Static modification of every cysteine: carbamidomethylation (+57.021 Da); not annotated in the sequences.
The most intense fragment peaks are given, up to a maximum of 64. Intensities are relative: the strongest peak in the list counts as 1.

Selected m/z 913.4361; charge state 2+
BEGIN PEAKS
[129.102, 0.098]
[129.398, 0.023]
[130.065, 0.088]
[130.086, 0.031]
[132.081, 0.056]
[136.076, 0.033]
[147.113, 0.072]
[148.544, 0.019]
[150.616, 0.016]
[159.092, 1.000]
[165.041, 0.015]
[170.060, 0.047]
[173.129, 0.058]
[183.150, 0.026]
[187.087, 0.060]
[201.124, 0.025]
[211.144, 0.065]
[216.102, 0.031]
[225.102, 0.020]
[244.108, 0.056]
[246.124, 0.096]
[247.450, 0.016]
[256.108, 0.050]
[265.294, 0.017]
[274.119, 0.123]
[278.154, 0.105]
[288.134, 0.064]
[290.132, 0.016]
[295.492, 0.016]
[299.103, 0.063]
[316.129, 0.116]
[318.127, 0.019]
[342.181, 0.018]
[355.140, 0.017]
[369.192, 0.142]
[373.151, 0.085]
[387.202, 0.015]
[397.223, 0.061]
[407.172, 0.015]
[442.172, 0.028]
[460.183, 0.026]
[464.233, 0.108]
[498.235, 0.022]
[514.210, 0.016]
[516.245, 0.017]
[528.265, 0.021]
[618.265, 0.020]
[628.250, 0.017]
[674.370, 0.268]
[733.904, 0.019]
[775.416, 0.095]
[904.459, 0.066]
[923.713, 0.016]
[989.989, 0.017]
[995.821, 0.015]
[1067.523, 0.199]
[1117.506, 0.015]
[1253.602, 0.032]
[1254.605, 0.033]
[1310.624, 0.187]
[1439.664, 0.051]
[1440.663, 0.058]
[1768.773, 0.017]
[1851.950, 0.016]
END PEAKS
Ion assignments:
| m/z | ion |
|---|---|
| 129.102 | y1-H2O |
| 130.086 | y1-NH3 |
| 136.076 | Imm-Y |
| 147.113 | y1 |
| 159.092 | Imm-W |
| 173.129 | a2 |
| 183.150 | PL-CO internal |
| 201.124 | b2 |
| 211.144 | PL internal |
| 244.108 | GW internal |
| 246.124 | SW-CO internal |
| 256.108 | SW-H2O internal |
| 274.119 | SW internal |
| 278.154 | y2 |
| 288.134 | WE-CO internal |
| 290.132 | WM-CO internal |
| 316.129 | WE internal |
| 318.127 | WM internal |
| 355.140 | WEG-H2O internal |
| 369.192 | b3-H2O |
| 373.151 | WEG internal |
| 387.202 | b3 |
| 397.223 | PLW internal |
| 407.172 | GWY internal |
| 460.183 | SWEG internal |
| 464.233 | y3 |
| 498.235 | b4-H2O |
| 516.245 | b4 |
| 528.265 | PLWM internal |
| 674.370 | y5 |
| 775.416 | y6 |
| 904.459 | y7 |
| 1067.523 | y8 |
| 1253.602 | y9 |
| 1254.605 | y9 isotope |
| 1310.624 | y10 |
| 1439.664 | y11 |
| 1440.663 | y11 isotope |
Candidates:
  ISWEGWYETPLWMK, probability 0.99
Intensity explained: 84% | Backbone bonds with an ion: 11 of 13 | Measured neutral mass: 1824.858 Da | Stretches of unproven order: I1-S2, P10-L11

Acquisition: The digest was prepared with trypsin. The measurements were made on Q Exactive.